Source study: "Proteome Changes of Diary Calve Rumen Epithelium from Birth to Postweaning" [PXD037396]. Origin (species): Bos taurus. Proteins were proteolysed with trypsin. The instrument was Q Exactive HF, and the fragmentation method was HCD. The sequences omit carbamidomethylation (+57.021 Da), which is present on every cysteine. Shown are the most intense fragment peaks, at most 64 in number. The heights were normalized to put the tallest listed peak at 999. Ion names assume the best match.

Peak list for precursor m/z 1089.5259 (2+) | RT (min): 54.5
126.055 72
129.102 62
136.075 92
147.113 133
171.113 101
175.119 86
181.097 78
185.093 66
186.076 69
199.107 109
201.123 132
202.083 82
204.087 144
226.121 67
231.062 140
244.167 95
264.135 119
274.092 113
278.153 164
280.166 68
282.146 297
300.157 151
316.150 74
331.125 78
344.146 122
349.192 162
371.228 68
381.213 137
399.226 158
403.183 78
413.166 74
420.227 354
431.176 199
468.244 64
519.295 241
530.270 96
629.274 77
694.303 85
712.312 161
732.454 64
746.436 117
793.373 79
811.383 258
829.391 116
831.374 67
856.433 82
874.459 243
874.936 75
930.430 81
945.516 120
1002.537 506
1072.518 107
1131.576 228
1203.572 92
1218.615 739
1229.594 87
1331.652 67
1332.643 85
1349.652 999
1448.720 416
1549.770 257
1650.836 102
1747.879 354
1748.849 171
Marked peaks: 147.113 = y(1), 278.153 = y(2), 349.192 = y(3), 420.227 = y(4), 519.295 = y(5), 945.516 = y(9), 1002.537 = y(10), 1131.576 = y(11), 1218.615 = y(12), 1349.652 = y(13), 1448.720 = y(14), 1549.770 = y(15), 1650.836 = y(16), 1747.879 = y(17), 231.062 = b(2), 344.146 = b(3), 431.176 = b(4), 629.274 = b(6), 829.391 = b(8), 129.102 = y(1)-H2O, 1331.652 = y(13)-H2O, 1332.643 = y(13)-NH3, 413.166 = b(4)-H2O, 712.312 = b(7)-H2O, 811.383 = b(8)-H2O, 316.150 = a(3), 403.183 = a(4), 171.113 = internal-VA, 181.097 = internal-PT-H2O, 185.093 = internal-SP, 199.107 = internal-PT, 201.123 = internal-LS, 282.146 = internal-PTT-H2O, 300.157 = internal-PTT, 399.226 = internal-LSPT
Peptide: N(deam)DLSPTTVMSEGAQNIVAAMK - 98%
Calculated mass: 2177.0344 Da; Error: +1.3 ppm; Bond coverage: 16 of 20; Order not fixed by the main ion series: N1-D2, A13-I16